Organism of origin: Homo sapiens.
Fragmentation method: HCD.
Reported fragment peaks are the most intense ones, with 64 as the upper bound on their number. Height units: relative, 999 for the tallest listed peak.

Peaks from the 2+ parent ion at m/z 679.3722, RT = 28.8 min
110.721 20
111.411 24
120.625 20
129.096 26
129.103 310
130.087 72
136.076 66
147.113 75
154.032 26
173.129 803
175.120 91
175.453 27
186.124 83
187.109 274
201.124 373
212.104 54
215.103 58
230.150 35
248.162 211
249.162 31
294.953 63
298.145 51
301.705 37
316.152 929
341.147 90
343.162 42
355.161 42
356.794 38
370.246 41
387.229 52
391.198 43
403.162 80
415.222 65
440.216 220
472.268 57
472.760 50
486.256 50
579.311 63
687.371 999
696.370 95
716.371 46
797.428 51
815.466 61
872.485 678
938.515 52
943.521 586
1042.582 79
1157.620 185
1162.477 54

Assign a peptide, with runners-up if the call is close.
SIDVAGKPNEVTK
Est. probability: 0.99

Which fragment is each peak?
{"y(1)-H2O": 129.103, "y(1)-NH3": 130.087, "y(1)": 147.113, "a(2)": 173.129, "internal GK": 186.124, "internal DV-CO": 187.109, "b(2)": 201.124, "internal PN": 212.104, "internal DV": 215.103, "y(2)-H2O": 230.150, "y(2)": 248.162, "b(3)-H2O": 298.145, "b(3)": 316.152, "internal PNE": 341.147, "internal NEV": 343.162, "b(4)": 415.222, "internal PNEV": 440.216, "y(9)++": 472.268, "b(5)": 486.256, "y(11)++": 579.311, "y(6)": 687.371, "y(7)": 815.466, "y(8)": 872.485, "y(9)": 943.521, "y(10)": 1042.582, "y(11)": 1157.620}

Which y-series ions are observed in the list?
y1, y2, y6, y7, y8, y9, y10 and y11.